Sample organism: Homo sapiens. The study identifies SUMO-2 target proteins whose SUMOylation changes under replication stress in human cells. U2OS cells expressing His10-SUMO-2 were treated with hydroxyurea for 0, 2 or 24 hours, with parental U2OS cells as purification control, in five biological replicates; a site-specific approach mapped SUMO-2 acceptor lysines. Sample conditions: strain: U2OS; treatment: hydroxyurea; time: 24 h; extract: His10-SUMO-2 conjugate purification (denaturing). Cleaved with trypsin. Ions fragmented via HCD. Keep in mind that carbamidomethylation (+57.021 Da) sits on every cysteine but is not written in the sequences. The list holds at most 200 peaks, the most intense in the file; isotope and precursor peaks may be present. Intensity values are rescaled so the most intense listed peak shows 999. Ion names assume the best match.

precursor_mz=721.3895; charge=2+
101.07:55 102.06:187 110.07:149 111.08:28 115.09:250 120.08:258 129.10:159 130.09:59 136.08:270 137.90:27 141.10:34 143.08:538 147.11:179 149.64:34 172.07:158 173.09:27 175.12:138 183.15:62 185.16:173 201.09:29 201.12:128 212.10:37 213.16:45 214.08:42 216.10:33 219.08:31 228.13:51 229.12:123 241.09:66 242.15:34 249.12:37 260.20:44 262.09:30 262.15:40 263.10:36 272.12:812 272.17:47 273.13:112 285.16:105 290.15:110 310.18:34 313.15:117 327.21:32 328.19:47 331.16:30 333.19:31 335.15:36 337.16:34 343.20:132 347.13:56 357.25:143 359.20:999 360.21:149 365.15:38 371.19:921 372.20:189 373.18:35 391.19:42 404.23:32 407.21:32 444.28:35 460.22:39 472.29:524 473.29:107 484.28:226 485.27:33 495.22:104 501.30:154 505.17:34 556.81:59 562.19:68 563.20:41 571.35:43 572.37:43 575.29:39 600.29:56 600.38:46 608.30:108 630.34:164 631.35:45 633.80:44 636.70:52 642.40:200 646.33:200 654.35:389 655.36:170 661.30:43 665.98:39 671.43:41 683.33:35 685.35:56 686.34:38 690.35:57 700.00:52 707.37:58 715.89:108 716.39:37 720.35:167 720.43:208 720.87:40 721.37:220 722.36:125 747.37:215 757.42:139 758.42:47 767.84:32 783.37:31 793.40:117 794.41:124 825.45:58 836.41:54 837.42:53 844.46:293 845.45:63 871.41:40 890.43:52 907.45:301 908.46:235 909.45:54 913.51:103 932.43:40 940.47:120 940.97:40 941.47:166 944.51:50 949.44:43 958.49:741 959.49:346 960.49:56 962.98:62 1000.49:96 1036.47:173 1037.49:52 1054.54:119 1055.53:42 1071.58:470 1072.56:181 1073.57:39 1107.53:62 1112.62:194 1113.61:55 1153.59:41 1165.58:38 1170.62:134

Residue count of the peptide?
13 residues long.

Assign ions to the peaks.
| m/z | ion |
|---|---|
| 175.12 | y1 |
| 262.15 | y2 |
| 359.20 | y3 |
| 472.29 | y4 |
| 571.35 | y5 |
| 642.40 | y6 |
| 757.42 | y7 |
| 844.46 | y8 |
| 958.49 | y9 |
| 1071.58 | y10 |
| 143.08 | b1 |
| 272.12 | b2 |
| 371.19 | b3 |
| 484.28 | b4 |
| 685.35 | b6 |
| 871.41 | b8 |
| 940.47 | y9-H2O |
| 941.47 | y9-NH3 |
| 1054.54 | y10-NH3 |
| 115.09 | a1 |
| 343.20 | a3 |
| 185.16 | internal VL-CO |
| 201.12 | internal EV-CO |
| 213.16 | internal VL |
| 228.13 | internal LN |
| 229.12 | internal EV |
| 102.06 | imm E |
| 273.13 | b2 13C |
| 360.21 | y3 13C |
| 372.20 | b3 13C |
| 473.29 | y4 13C |
| 758.42 | y7 13C |
| 845.45 | y8 13C |
| 959.49 | y9 13C |
| 960.49 | y9 13C2 |

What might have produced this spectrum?
[+43.0058]-VEVLNSDAVLPSR
Match confidence: 99%

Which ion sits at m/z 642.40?
For m/z 642.40, the assignment is y6: the last 6 residues (AVLPSR), charge 1+.

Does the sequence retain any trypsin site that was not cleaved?
No site was missed.

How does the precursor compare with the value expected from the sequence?
Referenced to the computed m/z of 721.3859, the error is +5.0 ppm.